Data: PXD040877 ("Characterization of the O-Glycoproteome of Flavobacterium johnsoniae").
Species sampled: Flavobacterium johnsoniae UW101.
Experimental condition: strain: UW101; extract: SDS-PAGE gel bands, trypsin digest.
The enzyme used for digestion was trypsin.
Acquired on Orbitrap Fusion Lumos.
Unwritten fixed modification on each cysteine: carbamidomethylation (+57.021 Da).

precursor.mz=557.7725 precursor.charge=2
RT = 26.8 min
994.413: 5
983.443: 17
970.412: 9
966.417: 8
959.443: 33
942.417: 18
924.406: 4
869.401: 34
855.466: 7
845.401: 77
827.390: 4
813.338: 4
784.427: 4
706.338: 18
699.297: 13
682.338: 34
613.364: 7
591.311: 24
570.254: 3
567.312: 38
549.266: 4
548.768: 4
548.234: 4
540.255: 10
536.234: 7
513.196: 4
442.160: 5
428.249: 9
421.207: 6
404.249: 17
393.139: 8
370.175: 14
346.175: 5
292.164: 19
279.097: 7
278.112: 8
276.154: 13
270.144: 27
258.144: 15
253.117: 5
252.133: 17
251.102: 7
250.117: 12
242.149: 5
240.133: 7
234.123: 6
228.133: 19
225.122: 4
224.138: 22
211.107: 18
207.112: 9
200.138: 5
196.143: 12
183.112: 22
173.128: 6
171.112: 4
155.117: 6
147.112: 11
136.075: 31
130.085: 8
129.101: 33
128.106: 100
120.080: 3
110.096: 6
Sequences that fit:
  (ac)-LNYDYKEK, 0.75
Precursor neutral mass: 1113.530 Da
Labelled peaks: 147.112 = y1 | 276.154 = y2 | 404.249 = y3 | 567.312 = y4 | 682.338 = y5 | 845.401 = y6 | 959.443 = y7 | 270.144 = b2 | 548.234 = b4 | 129.101 = y1-H2O | 130.085 = y1-NH3 | 258.144 = y2-H2O | 827.390 = y6-H2O | 942.417 = y7-NH3 | 252.133 = b2-H2O | 253.117 = b2-NH3 | 128.106 = a1 | 242.149 = a2 | 548.768 = precursor-H2O^2 | 250.117 = internal NY-CO | 251.102 = internal YD-CO | 278.112 = internal NY | 279.097 = internal YD | 292.164 = internal YK | 393.139 = internal NYD | 421.207 = internal YKE | 442.160 = internal YDY | 536.234 = internal DYKE | 570.254 = internal YDYK | 136.075 = Y immonium | 549.266 = precursor-H2O^2 M+1